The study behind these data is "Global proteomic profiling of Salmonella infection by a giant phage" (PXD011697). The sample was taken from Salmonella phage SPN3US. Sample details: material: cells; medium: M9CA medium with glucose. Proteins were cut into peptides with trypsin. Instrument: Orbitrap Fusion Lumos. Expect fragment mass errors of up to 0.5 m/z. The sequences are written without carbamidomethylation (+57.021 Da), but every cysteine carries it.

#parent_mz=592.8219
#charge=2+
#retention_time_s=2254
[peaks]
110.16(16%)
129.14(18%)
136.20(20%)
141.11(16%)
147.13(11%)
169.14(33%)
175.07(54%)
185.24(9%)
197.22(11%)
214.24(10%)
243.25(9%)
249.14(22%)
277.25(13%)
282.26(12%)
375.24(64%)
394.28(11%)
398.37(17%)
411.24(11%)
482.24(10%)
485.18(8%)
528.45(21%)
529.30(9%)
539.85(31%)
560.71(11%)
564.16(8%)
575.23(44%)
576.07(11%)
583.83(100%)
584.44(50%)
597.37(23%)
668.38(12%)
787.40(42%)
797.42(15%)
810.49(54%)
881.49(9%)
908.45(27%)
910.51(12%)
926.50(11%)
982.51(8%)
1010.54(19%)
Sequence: QIRPLSDAER (99%)
Modified residues: none
Chemical formula: C49H85N17O17
Calculated monoisotopic mass: 1183.6309 Da
Error: -1.4 ppm
Explained intensity: 45%
Residues whose order the peaks leave open: Q1-R3, P4-D7
Fragment assignments: 175.07 y1+, 375.24 y3+, 787.40 y7+, 394.28 y7++, 398.37 b3+, 810.49 b7+, 881.49 b8+, 1010.54 b9+, 926.50 y8-NH3+, 214.24 a2+, 982.51 a9+, 583.83 precursor-H2O++